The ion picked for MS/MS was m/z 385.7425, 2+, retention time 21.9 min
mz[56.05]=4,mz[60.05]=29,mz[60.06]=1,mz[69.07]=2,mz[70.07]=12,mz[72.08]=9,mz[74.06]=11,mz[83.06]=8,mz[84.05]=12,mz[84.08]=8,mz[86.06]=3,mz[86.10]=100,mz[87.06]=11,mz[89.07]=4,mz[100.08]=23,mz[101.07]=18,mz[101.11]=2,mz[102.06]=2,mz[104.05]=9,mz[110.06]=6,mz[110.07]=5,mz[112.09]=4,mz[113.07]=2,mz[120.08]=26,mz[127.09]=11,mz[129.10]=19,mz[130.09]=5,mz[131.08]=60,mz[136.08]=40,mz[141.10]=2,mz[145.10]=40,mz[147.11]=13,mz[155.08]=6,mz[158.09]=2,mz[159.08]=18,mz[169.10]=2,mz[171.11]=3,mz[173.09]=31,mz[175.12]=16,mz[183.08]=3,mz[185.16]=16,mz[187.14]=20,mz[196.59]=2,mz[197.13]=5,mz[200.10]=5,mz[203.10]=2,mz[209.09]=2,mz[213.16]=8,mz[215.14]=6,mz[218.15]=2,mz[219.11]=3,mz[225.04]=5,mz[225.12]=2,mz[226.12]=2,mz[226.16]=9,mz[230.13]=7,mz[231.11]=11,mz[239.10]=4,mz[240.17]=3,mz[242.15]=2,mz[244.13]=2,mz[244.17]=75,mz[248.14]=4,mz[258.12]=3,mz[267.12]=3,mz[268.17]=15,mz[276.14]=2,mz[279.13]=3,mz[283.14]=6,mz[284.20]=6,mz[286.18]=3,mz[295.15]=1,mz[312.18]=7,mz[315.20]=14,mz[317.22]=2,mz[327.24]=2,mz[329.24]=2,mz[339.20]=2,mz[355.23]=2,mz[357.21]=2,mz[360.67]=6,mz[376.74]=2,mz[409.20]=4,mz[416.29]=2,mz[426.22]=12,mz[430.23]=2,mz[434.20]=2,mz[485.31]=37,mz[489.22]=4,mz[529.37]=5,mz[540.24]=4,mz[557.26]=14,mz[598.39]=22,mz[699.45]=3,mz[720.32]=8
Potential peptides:
1. ATIVAAPK (prob. 99%)
Modifications: none; Formula: C35H63N9O10; Calculated monoisotopic mass: 769.4698 Da; Mass error: +0.9 ppm; Matched intensity: 46%; From protein: Carbamoyl phosphate synthase large chain (carB, A1B380); Protein's organism: Paracoccus denitrificans; Measured neutral mass: 769.470 Da; Order taken from the database: V4-A5
Annotation: 70.07 (imm P), 72.08 (imm V), 74.06 (imm T), 84.08 (imm K-NH3), 86.10 (imm L/I), 101.11 (imm K), 129.10 (y1-H2O), 130.09 (y1-NH3), 145.10 (a2), 147.11 (y1), 155.08 (b2-H2O), 173.09 (b2), 226.16 (y2-H2O), 242.15 (VAA internal), 244.17 (y2), 268.17 (b3-H2O), 284.20 (IVA internal), 286.18 (b3), 315.20 (y3), 339.20 (VAAP internal), 355.23 (IVAA internal), 376.74 (parent-H2O^2+), 485.31 (y5), 598.39 (y6), 699.45 (y7)
Probable co-eluting peptide: SAQFYMNHR, 3+, precursor 385.18. Ions: 159.08 (b2), 175.12 (y1), 312.18 (y2), 426.22 (y3), 434.20 (b4), 557.26 (y4), 720.32 (y5)

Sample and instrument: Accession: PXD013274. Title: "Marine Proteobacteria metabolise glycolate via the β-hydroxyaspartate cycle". Sample origin: Paracoccus denitrificans PD1222. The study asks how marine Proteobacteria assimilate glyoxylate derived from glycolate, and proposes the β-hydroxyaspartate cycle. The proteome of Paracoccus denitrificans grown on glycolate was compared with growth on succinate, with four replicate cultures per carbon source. Enzymatic digestion was performed using trypsin. Instrument of acquisition: Q Exactive.